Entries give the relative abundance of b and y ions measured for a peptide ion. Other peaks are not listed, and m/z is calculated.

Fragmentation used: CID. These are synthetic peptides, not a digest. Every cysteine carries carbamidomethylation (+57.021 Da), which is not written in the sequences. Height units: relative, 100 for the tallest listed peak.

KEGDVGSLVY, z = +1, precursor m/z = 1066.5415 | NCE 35
394.234	2	y3
430.193	6	b4
529.262	11	b5
586.283	4	b6
637.356	4	y6
673.315	6	b7
786.399	34	b8
885.468	100	b9
938.447	1	y9

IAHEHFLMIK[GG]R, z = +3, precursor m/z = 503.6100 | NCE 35
175.119	5	y1
185.128	5	b2
265.674	4	y3++
294.648	5	b5++
322.187	5	b3
331.194	11	y4++
368.182	46	b6++
387.736	11	y5++
417.257	31	y2
424.724	100	b7++
451.230	3	b4
461.271	15	y6++
490.245	29	b8++
530.341	56	y3
546.787	8	b9++
588.289	21	b5
594.321	9	y8++
661.381	93	y4
662.851	84	y9++
667.856	6	b10++
698.369	50	y10++
735.357	20	b6
774.465	23	y5
848.441	6	b7
921.534	4	y6
979.482	4	b8
1058.593	3	y7

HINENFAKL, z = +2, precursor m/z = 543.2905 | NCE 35
251.150	26	b2
260.197	18	y2
331.234	5	y3
365.193	1	b3
378.177	3	b6++
413.696	2	b7++
477.743	6	b8++
478.302	6	y4
494.236	7	b4
592.345	6	y5
608.279	11	b5
721.388	4	y6
755.347	24	b6
826.384	100	b7
835.431	60	y7
948.515	14	y8
954.479	5	b8

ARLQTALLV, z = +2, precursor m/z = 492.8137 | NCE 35
231.170	9	y2
344.254	3	y3
377.732	7	b7++
434.274	100	b8++
469.288	3	b4
516.339	9	y5
641.373	5	b6
754.457	21	b7
757.482	5	y7
867.541	7	b8

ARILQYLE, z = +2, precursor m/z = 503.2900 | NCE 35
148.060	8	y1
228.146	2	b2
261.145	9	y2
341.230	1	b3
373.221	8	b6++
424.208	20	y3
429.763	100	b7++
454.314	7	b4
467.771	1	y7++
552.266	8	y4
582.372	25	b5
665.350	1	y5
745.436	22	b6
778.435	3	y6
858.520	58	b7

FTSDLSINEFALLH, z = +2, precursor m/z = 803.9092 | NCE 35
249.123	3	b2
269.161	4	y2
382.245	11	y3
451.182	8	b4
453.282	12	y4
564.266	19	b5
578.822	3	y10++
600.350	18	y5
651.298	9	b6
679.851	8	y12++
729.393	68	y6
730.375	13	y13++
764.383	10	b7
843.436	59	y7
878.425	3	b8
956.520	37	y8
1007.468	7	b9
1043.552	100	y9
1154.536	5	b10
1156.636	16	y10
1225.573	6	b11
1271.663	8	y11
1338.658	2	b12
1358.695	16	y12
1451.742	4	b13

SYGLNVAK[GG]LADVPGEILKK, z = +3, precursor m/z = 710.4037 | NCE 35
251.103	9	b2
275.208	1	y2
308.124	11	b3
388.292	1	y3
392.750	24	y7++
421.208	3	b4
442.284	10	y8++
474.251	1	b8++
499.798	9	y9++
501.376	4	y4
530.793	3	b9++
535.251	6	b5
566.311	3	b10++
591.858	3	y11++
623.825	12	b11++
630.419	5	y5
634.320	11	b6
673.359	10	b12++
687.440	11	y6
712.927	1	y12++
748.446	27	y13++
750.396	2	b14++
784.493	75	y7
797.980	17	y14++
814.918	1	b15++
855.001	37	y15++
871.460	1	b16++
883.561	14	y8
911.543	18	y16++
928.002	3	b17++
940.054	100	y17++
947.495	4	b8
992.049	2	b18++
998.588	18	y9
1021.586	2	y18++
1060.579	3	b9
1069.625	7	y10
1131.616	1	b10
1182.709	2	y11
1246.643	4	b11
1345.711	3	b12

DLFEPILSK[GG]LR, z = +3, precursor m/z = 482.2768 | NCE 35
175.119	2	y1
229.118	11	b2
288.203	2	y2
309.190	2	y4++
365.732	3	y5++
376.187	2	b3
470.801	12	y7++
530.341	2	y3
535.322	12	y8++
579.314	1	b9++
602.282	1	b5
608.856	100	y9++
617.373	2	y4
665.398	2	y10++
715.366	1	b6
730.457	1	y5

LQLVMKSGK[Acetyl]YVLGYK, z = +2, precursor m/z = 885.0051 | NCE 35
310.176	6	y2
355.234	38	b3
367.198	23	y3
400.739	2	b7++
429.249	2	b8++
454.302	23	b4
456.763	5	y7++
480.282	26	y4
485.274	3	y8++
514.302	4	b9++
528.790	2	y9++
579.350	12	y5
585.343	18	b5
592.837	9	y10++
595.834	4	b10++
645.368	6	b11++
658.358	17	y11++
701.910	7	b12++
707.892	20	y12++
713.438	11	b6
730.421	8	b13++
742.413	21	y6
764.434	71	y13++
800.470	20	b7
828.463	15	y14++
857.491	100	b8
912.519	15	y7
969.540	36	y8
1027.597	10	b9
1056.572	87	y9
1184.667	40	y10
1190.660	6	b10
1289.729	6	b11
1315.708	32	y11
1402.813	9	b12
1414.776	9	y12
1459.834	2	b13
1527.860	7	y13

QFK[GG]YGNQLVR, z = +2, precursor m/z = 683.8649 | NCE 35
274.187	17	y2
276.134	3	b2
387.271	21	y3
426.704	2	b6++
515.330	16	y4
518.272	21	b3
546.301	45	y8++
619.836	12	y9++
629.373	13	y5
686.394	10	y6
738.357	2	b5
849.458	100	y7
852.400	2	b6
980.458	1	b7
1091.596	12	y8
1093.542	2	b8
1192.611	6	b9

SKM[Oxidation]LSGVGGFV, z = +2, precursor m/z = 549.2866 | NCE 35
216.134	7	b2
265.155	16	y2
322.176	4	y3
363.170	4	b3
379.198	35	y4
388.702	1	b8++
417.213	5	b9++
476.254	26	b4
478.266	10	y5
490.747	59	b10++
505.771	12	y10++
535.287	23	y6
563.286	20	b5
620.307	9	b6
622.320	33	y7
719.376	100	b7
735.404	7	y8
776.397	13	b8
833.419	24	b9
882.439	20	y9
980.487	20	b10

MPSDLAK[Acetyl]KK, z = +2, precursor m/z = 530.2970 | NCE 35
229.101	3	b2
275.208	2	y2
315.221	4	y5++
316.133	4	b3
372.734	1	y6++
416.250	21	y7++
431.159	11	b4
445.313	5	y3
464.777	100	y8++
516.350	13	y4
544.244	2	b5
615.281	2	b6
629.434	17	y5
744.461	9	y6
785.386	4	b7
831.493	26	y7
913.481	7	b8
928.546	25	y8

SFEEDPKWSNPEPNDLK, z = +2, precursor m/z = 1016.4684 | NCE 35
364.150	3	b3
375.224	3	y3
493.193	2	b4
553.743	5	b9++
586.320	39	y5
608.220	18	b5
664.336	3	y11++
705.273	4	b6
712.862	97	y12++
715.362	3	y6
770.376	3	y13++
812.415	43	y7
833.368	3	b7
834.897	5	y14++
886.874	2	b15++
899.418	4	y15++
926.458	14	y8
943.416	7	b16++
972.952	2	y16++
1019.447	1	b8
1106.479	7	b9
1199.569	28	y10
1220.522	17	b10
1327.664	2	y11
1424.717	100	y12
1446.617	24	b12
1539.744	4	y13
1657.713	1	b14
1772.740	25	b15
1885.824	2	b16